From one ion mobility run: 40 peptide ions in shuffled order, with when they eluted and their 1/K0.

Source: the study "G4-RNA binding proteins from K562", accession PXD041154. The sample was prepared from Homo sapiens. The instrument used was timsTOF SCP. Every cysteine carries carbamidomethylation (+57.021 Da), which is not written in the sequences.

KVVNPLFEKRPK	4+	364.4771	13.1	0.701
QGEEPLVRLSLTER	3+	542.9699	26.3	0.844
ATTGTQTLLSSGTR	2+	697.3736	17.7	0.973
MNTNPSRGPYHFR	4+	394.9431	14.0	0.744
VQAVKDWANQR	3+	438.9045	15.1	0.764
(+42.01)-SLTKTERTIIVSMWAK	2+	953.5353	37.4	1.157
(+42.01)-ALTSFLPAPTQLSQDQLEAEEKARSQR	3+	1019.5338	36.6	0.993
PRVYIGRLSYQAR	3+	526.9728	18.6	0.839
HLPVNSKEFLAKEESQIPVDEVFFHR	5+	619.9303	31.5	0.894
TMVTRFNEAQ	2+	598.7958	17.4	0.879
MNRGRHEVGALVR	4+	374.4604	9.0	0.721
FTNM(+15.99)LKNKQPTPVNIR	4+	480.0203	15.1	0.834
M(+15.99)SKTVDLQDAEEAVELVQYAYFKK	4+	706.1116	42.2	0.971
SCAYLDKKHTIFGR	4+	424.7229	16.7	0.736
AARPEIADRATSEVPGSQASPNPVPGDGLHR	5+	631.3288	18.2	0.944
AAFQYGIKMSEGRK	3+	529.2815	17.7	0.806
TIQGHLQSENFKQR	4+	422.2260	13.4	0.757
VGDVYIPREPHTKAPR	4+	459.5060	14.0	0.808
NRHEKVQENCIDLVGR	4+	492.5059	13.7	0.788
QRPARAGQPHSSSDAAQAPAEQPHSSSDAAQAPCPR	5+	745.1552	9.2	0.961
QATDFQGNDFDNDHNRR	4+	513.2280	13.6	0.778
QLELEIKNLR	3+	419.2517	24.4	0.771
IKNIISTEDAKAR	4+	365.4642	13.1	0.716
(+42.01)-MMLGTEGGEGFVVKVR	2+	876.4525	36.3	1.155
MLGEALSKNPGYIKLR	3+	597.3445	23.3	0.915
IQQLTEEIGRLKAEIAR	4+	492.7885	32.1	0.779
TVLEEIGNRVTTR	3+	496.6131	24.4	0.796
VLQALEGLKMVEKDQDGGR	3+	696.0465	27.8	0.946
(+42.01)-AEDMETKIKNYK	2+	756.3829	21.0	1.030
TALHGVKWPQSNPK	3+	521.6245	15.9	0.849
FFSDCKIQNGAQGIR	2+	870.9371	19.5	1.069
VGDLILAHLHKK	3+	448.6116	18.4	0.731
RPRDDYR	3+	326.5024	5.0	0.660
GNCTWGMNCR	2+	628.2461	17.9	0.901
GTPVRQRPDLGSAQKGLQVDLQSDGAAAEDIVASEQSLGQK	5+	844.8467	32.2	1.104
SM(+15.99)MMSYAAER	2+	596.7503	17.0	0.908
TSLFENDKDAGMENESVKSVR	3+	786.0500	19.3	1.027
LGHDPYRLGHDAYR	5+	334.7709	13.7	0.682
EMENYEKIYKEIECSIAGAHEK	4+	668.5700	35.4	0.883
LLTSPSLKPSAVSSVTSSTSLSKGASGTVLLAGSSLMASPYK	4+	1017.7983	34.4	1.239